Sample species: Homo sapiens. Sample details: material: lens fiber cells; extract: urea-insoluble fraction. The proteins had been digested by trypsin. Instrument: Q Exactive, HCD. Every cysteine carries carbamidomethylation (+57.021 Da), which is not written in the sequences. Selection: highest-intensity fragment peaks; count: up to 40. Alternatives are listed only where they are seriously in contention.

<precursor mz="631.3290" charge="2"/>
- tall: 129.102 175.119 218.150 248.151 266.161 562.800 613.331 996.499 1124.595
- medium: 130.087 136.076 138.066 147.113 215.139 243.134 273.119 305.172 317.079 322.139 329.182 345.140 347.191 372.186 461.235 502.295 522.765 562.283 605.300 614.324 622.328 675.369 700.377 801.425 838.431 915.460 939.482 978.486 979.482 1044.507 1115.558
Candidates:
#1 HKGTYLTNEAK - 99%
Modifications: none
Elemental formula: C55H88N16O18
Calculated mass: 1260.6463 Da
Precursor error: -2.2 ppm
Backbone bonds with an ion: 10 of 10
Source protein: Cell adhesion molecule 2 (CADM2, Q8N3J6)
Protein positions: 395-405
Observed mass: 1260.643 Da
Assignments:
* 129.102 = y1-H2O
* 130.087 = y1-NH3
* 136.076 = Y immonium
* 147.113 = y1
* 215.139 = internal LT
* 218.150 = y2
* 248.151 = b2-H2O
* 266.161 = b2
* 305.172 = b3-H2O
* 322.139 = internal GTY
* 329.182 = y3-H2O
* 345.140 = internal TNE
* 347.191 = y3
* 461.235 = y4
* 562.283 = y5
* 562.800 = y10++
* 622.328 = precursor-H2O++
* 675.369 = y6
* 700.377 = b6
* 801.425 = b7
* 838.431 = y7
* 915.460 = b8
* 939.482 = y8
* 978.486 = y9-H2O
* 979.482 = y9-H2O M+1
* 996.499 = y9
* 1044.507 = b9
* 1124.595 = y10